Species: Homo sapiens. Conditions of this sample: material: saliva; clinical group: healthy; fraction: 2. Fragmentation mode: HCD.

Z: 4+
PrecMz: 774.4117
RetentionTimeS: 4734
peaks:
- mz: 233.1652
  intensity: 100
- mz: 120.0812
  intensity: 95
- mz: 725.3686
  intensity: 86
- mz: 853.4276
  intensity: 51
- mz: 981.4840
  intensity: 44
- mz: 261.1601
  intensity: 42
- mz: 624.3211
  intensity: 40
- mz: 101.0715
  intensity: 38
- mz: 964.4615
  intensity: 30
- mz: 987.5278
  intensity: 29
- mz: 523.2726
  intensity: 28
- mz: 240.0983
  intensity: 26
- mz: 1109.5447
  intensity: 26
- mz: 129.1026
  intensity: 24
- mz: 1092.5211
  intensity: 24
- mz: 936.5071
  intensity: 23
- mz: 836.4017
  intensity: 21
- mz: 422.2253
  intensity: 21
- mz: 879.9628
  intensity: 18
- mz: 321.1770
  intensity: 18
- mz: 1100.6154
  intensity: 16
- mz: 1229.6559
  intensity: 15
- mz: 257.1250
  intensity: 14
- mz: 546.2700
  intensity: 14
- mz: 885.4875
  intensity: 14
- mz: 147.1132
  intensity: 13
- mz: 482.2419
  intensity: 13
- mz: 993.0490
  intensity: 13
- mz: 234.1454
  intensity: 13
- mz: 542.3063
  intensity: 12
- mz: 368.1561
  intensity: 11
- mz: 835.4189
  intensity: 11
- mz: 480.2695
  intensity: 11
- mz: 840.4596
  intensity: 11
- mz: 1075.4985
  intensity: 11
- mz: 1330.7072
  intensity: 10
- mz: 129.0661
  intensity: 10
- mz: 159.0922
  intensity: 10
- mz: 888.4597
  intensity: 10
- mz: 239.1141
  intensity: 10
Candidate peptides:
1) FLEQQNKVLETKWNLLQQQTTTTSSK at M+1 (confidence 0.90)
Modified residues: none
Elemental formula: C136H221N37O45
Explained intensity: 90%
Backbone bonds with an ion: 18 of 25
Organism: Homo sapiens
Observed mass: 3093.618 Da (M+1 peak)
Fragment matches: 233.1652 a2, 120.0812 immonium F, 725.3686 y7, 853.4276 y8, 981.4840 y9, 261.1601 b2, 624.3211 y6, 101.0715 immonium Q, 964.4615 y9-NH3, 987.5278 b8, 523.2726 y5, 1109.5447 y10, 129.1026 y1-H2O, 1092.5211 y10-NH3, 936.5071 b15++, 836.4017 y8-NH3, 422.2253 y4, 879.9628 b14++, 321.1770 y3, 1100.6154 b9, 1229.6559 b10, 257.1250 int QQ, 546.2700 y10-H2O++, 147.1132 y1, 482.2419 y9-H2O++, 993.0490 b16++, 234.1454 y2, 542.3063 int KWNL, 835.4189 y8-H2O, 1330.7072 b11, 159.0922 immonium W, 888.4597 b7